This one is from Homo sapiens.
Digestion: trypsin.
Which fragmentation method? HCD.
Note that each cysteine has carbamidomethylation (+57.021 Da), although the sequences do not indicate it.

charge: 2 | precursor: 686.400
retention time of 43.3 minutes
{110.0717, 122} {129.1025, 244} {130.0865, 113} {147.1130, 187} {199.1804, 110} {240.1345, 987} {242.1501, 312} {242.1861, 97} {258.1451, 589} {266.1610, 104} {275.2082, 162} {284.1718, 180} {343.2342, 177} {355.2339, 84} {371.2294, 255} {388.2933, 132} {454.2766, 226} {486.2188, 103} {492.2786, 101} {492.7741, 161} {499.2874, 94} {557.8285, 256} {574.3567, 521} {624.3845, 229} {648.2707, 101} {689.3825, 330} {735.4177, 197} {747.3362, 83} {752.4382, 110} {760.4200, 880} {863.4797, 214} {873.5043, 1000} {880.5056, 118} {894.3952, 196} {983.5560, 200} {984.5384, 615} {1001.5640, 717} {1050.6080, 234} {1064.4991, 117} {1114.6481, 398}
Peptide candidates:
1. GSIIQLAN(deam)GELKK (confidence 99%)
Chemical formula: C60H106N16O20 | Share of listed intensity explained: 78% | Bonds covered: 9 of 12 | Source protein: Ataxin-1 (ATXN1, P54253) | Location: 577-589 | Organism: Homo sapiens
Ions assigned: y1-H2O+ (129.1025), y1-NH3+ (130.0865), y1+ (147.1130), b3-H2O+ (240.1345), int. IQ (242.1501), int. LK (242.1861), b3+ (258.1451), y2+ (275.2082), a4+ (343.2342), int. IIQ (355.2339), b4+ (371.2294), y3+ (388.2933), y9-H2O++ (492.2786), y9-NH3++ (492.7741), b5+ (499.2874), y10++ (557.8285), y5+ (574.3567), y6+ (689.3825), y7+ (760.4200), y8+ (873.5043), y9-H2O+ (983.5560), y9-NH3+ (984.5384), y9+ (1001.5640), y10+ (1114.6481)